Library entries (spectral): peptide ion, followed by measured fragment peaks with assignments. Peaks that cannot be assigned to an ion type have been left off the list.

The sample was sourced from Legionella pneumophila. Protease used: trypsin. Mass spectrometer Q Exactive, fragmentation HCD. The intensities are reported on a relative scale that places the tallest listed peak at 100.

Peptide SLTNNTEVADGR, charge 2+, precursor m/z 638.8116
173.13	100	a(2)
175.12	7	y(1)
198.09	7	internal TN-H2O
201.12	51	b(2)
215.14	4	internal LT
216.10	19	internal TN
232.14	64	y(2)
302.17	12	b(3)
330.14	4	y(3)-NH3
347.17	11	y(3)
418.20	29	y(4)
517.27	33	y(5)
646.32	34	y(6)
747.36	39	y(7)
844.38	4	y(8)-NH3
861.41	34	y(8)
975.45	26	y(9)
1059.47	9	y(10)-NH3
1076.50	34	y(10)
Confidence: very strong

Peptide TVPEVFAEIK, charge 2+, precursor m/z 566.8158
120.08	21	imm F
129.10	29	y(1)-H2O
130.09	9	y(1)-NH3
147.11	18	y(1)
173.13	100	a(2)
199.11	22	internal PE-CO
201.12	40	b(2)
227.10	48	internal PE
229.12	8	internal EV
260.20	24	y(2)
326.17	17	internal VPE
371.23	7	y(3)-H2O
460.28	7	y(4)
466.76	36	y(8)(2+)
607.35	19	y(5)
673.32	23	internal PEVFAE
706.41	42	y(6)
835.46	27	y(7)
932.51	43	y(8)
Confidence: very strong

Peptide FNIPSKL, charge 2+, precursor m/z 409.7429
120.08	100	imm F
132.10	5	y(1)
185.09	5	internal PS
216.13	14	internal SK
234.12	9	a(2)
245.09	19	b(2)-NH3
260.20	20	y(2)
262.12	85	b(2)
313.19	21	internal PSK
347.23	13	y(3)
426.27	9	y(4)-H2O
444.28	72	y(4)
557.37	18	y(5)
654.38	5	y(6)-NH3
671.41	5	y(6)
Confidence: very strong